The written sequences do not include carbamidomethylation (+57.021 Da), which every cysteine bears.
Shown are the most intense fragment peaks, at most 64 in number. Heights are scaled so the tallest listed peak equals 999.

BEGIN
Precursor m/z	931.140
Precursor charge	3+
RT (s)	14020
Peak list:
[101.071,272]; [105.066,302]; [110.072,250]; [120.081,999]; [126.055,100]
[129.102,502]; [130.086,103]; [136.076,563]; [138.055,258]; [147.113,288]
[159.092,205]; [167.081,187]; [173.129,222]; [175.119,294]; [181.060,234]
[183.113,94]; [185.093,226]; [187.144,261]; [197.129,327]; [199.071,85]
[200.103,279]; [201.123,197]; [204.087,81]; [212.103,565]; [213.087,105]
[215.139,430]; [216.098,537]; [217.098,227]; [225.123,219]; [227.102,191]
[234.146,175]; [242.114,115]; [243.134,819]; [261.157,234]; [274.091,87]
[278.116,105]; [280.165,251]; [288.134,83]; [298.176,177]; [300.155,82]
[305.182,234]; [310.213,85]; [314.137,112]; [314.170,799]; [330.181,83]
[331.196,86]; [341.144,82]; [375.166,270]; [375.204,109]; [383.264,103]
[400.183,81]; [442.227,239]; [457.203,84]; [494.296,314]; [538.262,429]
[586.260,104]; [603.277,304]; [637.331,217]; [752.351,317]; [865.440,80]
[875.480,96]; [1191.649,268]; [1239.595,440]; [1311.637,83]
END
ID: SQTTGFPSLITIFSAPNYLDVYNNK via the M+1 peak (strong)
PTMs: none | Molecular formula: C128H192N30O40 | Calculated mass: 2789.3912 Da | Intensity explained: 40% | Backbone bonds with an ion: 9 of 24 | Order not fixed by the main ion series: S1-Q2, T3-A15, P16-Y18
Interpreted peaks: 147.113 = y1; 261.157 = y2; 375.204 = y3; 538.262 = y4; 637.331 = y5; 752.351 = y6; 865.440 = y7; 1239.595 = y10; 216.098 = b2; 129.102 = y1-H2O; 130.086 = y1-NH3; 199.071 = b2-NH3; 400.183 = b4-H2O; 457.203 = b5-H2O; 280.165 = int PSL-H2O; 298.176 = int PSL; 375.166 = int PNY; 603.277 = int PNYLD; 101.071 = imm Q; 120.081 = imm F; 136.076 = imm Y

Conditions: The sample was taken from Homo sapiens. Experimental condition: strain: ZR-75-1; material: cultured breast cancer cells; health: breast carcinoma cell line; method: label-free LC-MS/MS, Q Exactive. Protein digestion was performed with trypsin. Fragmentation type: HCD.